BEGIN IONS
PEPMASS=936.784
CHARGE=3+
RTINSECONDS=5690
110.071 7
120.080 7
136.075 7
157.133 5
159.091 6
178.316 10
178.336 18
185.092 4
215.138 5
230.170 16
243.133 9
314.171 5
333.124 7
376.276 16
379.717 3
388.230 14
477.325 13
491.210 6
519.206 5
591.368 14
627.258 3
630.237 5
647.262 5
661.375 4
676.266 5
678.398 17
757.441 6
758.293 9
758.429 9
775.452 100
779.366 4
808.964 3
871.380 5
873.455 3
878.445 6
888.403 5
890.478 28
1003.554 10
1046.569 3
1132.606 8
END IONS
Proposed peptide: MSNWQGAIDSC[Carbamidomethyl]LEALELDPSNTK[TMT6plex], probability 99%
Elemental formula: C116[13C]4H191N30[15N]O42S2; Theoretical neutral mass: 2807.3309 Da; Explained intensity: 81%; Bond coverage: 12 of 22; Protein match: Peptidyl-prolyl cis-trans isomerase D (PPID, Q08752); Order taken from the database: M1-N3, G6-I8, D9-L15
Peak annotations: 376.28 (y1), 477.33 (y2), 591.37 (y3), 678.40 (y4), 775.45 (y5), 388.23 (y5^2+), 890.48 (y6), 1003.55 (y7), 1132.61 (y8), 333.12 (b3), 519.21 (b4), 647.26 (b5), 888.40 (b8), 661.38 (y4-17), 757.44 (y5-18), 758.43 (y5-17), 379.72 (y5-17^2+), 873.46 (y6-17), 630.24 (b5-17), 758.29 (b7-17), 871.38 (b8-17), 491.21 (a4), 185.09 (internal PS), 215.14 (internal LE-28), 243.13 (internal LE), 314.17 (internal LEA), 159.09 (immonium W), 230.17 (intact tag)

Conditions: In terms of species, the sample is from Homo sapiens. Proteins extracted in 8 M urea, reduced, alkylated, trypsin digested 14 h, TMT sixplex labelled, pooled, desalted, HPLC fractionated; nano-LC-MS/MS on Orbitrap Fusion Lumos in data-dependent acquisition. Conditions of this sample: material: cultured cells. Enzymatic digestion was performed using trypsin. Instrument used: Orbitrap Fusion Lumos. Fragmentation used: HCD.